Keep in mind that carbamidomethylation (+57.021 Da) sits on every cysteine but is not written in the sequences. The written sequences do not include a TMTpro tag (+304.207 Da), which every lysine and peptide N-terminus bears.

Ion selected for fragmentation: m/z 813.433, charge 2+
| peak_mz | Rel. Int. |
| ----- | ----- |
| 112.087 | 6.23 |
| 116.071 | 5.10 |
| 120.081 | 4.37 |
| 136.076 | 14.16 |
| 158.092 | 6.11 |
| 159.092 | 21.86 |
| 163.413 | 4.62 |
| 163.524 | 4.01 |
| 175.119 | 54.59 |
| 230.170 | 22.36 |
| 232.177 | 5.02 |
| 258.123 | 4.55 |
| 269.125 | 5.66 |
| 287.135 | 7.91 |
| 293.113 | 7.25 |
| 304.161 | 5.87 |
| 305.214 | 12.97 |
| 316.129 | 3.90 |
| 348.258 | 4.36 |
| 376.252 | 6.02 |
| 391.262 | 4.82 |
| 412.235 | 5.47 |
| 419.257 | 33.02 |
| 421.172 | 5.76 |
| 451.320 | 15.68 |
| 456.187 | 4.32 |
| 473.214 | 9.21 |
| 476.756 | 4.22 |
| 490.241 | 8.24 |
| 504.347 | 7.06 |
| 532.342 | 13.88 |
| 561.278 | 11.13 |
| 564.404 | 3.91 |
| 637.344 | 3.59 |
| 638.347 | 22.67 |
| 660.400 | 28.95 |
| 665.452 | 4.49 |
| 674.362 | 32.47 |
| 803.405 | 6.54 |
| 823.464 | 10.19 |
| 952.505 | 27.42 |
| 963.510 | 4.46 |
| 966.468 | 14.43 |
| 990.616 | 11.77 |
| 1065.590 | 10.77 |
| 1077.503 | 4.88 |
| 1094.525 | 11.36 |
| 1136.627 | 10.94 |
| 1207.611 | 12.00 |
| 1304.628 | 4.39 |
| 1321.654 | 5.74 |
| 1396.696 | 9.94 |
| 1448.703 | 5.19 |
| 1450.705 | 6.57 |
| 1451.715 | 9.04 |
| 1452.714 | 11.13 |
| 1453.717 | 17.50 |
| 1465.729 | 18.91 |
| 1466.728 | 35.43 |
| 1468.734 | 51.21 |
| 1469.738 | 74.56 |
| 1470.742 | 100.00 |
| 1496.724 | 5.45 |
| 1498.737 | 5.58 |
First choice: NIQYELAWER (99%)
Calculated monoisotopic mass: 1624.8534 Da | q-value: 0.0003 | Observed mass: 1624.851 Da | Residues whose order the peaks leave open: none
Assignments: {"y_1": 175.119, "b_1": 419.257, "y_5": 674.362, "b_3": 660.400, "b_5": 952.505, "imm W": 159.092, "y_7": 966.468, "imm Y": 136.076, "b_2": 532.342, "whole tag": 305.214, "y_9": 1207.611, "y_8": 1094.525, "y_4": 561.278, "b_7": 1136.627, "b_6": 1065.590, "b_4": 823.464, "y_3-17": 473.214, "y_3": 490.241, "y_2-17": 287.135, "internal YE": 293.113, "a_2": 504.347, "y_6": 803.405, "imm R-17": 112.087, "y_1-17": 158.092, "y_2": 304.161, "internal QYE": 421.172, "y_8-17": 1077.503, "a_1": 391.262, "internal AW": 258.123, "internal WE": 316.129}

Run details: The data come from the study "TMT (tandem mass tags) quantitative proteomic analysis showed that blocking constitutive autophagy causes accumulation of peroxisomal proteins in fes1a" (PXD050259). Organism(s): Arabidopsis thaliana. The sample: material: seedlings; medium: MS solid medium. Protein digestion was performed with trypsin. Instrument and fragmentation method: Q Exactive HF, HCD.